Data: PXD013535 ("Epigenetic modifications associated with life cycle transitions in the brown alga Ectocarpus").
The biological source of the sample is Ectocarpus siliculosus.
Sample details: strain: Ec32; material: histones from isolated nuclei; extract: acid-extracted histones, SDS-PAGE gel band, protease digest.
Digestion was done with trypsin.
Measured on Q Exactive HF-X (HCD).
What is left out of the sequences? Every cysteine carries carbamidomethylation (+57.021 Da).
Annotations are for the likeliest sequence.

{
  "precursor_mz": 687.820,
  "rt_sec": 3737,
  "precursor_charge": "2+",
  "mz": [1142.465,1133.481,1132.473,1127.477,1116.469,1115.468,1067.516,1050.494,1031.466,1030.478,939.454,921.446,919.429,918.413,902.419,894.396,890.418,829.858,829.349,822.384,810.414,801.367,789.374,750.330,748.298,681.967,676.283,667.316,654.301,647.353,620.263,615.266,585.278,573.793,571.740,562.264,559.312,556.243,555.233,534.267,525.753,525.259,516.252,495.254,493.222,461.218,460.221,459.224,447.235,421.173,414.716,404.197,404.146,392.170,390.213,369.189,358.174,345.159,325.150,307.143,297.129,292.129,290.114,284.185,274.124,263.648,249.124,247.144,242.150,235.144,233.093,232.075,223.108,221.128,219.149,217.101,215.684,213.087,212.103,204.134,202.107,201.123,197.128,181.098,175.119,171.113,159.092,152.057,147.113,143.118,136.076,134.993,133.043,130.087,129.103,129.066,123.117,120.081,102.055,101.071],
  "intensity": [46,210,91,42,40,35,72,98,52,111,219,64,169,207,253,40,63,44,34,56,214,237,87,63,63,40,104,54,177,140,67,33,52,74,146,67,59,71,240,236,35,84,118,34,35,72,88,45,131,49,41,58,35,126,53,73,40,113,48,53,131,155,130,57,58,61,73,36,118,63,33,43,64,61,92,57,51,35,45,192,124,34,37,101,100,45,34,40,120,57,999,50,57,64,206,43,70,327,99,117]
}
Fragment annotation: 147.113 (y1) | 204.134 (y2) | 390.213 (y3) | 447.235 (y4) | 534.267 (y5) | 647.353 (y6) | 810.414 (y7) | 939.454 (y8) | 1067.516 (y9) | 129.103 (y1-H2O) | 130.087 (y1-NH3) | 516.252 (y5-H2O) | 921.446 (y8-H2O) | 1050.494 (y9-NH3) | 525.259 (y9-H2O++) | 525.753 (y9-NH3++) | 290.114 (b3-H2O) | 421.173 (YQE internal) | 101.071 (immonium Q) | 102.055 (immonium E) | 136.076 (immonium Y) | 159.092 (immonium W)
Likeliest peptide: GSYQEYLSGWGK (0.99)
Modifications: none
Explained intensity: 36%
Cleavages seen: 9 of 11
Protein's organism: Ectocarpus siliculosus
Measured neutral mass: 1373.625 Da
Residues the ladder does not order: G1-Y3